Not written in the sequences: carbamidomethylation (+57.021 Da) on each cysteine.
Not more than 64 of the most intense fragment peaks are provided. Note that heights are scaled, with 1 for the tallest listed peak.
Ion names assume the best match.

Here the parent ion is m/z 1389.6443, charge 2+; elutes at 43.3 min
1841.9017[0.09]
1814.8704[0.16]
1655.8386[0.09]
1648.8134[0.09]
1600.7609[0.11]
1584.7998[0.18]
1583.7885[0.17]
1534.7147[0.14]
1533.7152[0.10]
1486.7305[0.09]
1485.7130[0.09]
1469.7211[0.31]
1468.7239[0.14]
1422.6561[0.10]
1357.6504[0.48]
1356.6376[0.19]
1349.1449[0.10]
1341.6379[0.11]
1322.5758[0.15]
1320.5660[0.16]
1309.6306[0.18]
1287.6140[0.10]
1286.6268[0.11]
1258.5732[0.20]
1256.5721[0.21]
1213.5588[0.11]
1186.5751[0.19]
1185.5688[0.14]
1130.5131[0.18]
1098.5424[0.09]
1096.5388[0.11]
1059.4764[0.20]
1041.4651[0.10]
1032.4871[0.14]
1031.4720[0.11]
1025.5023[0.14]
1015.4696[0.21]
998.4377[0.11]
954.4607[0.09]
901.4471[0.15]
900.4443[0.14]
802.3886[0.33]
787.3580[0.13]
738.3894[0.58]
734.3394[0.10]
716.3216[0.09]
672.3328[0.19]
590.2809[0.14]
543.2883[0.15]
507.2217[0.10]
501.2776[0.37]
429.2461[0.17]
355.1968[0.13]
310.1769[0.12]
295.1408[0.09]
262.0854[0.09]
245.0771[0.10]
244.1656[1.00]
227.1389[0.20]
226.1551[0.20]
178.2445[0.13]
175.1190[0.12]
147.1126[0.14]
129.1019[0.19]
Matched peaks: 147.1126 (y1 +K), 244.1656 (y2 +P), 429.2461 (y4 +GQ), 543.2883 (y5 +N), 672.3328 (y6 +E), 787.3580 (y7 +D), 900.4443 (y8 +L), 1015.4696 (y9 +D), 1185.5688 (y11 +AV), 1286.6268 (y12 +T), 226.1551 (y2-H2O), 227.1389 (y2-NH3), 355.1968 (y3-NH3), 998.4377 (y9-NH3), 129.1019 (a1), 901.4471 (y8 iso1), 1186.5751 (y11 iso1)
Possible sequences: {"(+43.01)-ISTFDSGSTHAMTLTAVDLDENGQPK": 0.35}

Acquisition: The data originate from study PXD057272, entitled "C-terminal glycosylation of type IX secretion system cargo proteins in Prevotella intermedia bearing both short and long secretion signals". Sample from Prevotella intermedia ATCC 25611 = DSM 20706. Experimental condition: strain: ATCC 25611; medium: brain-heart infusion and tryptic soy broth with hemin, vitamin K and cysteine; time: 24 h growth. The digest was prepared with trypsin. Spectra from Orbitrap Fusion Lumos.